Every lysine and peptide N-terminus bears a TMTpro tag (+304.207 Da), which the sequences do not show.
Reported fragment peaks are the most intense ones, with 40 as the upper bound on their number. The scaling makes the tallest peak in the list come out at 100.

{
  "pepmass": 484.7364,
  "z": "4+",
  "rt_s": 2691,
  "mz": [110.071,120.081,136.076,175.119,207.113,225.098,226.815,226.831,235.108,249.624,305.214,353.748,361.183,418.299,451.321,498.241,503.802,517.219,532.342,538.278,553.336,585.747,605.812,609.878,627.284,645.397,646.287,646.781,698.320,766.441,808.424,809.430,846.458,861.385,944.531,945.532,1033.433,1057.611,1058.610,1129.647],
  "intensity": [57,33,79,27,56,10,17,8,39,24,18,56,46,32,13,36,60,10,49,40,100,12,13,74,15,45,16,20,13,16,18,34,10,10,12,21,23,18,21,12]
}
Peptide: LNFSHGDYAEHGQ[Deamidated]R, probability 95%
Modified residues: deamidation on Q13
Elemental formula: C78[13C]7H123N23[15N]2O27
Error: -1.6 ppm
Explained intensity: 53%
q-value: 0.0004
Interpreted peaks: Y immonium 136.08, H immonium 110.07, FS-CO internal 207.11, b2 532.34, y3 361.18, b7++ 538.28, FS internal 235.11, y4 498.24, F immonium 120.08, b1 418.30, y1 175.12, y4++ 249.62, y9 1033.43, intact tag 305.21, b4 766.44, y5 627.28, y6 698.32, y10++ 585.75, SH internal 225.10, y9++ 517.22, y7 861.39

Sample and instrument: Digested with trypsin. The spectra were recorded on Orbitrap Fusion Lumos.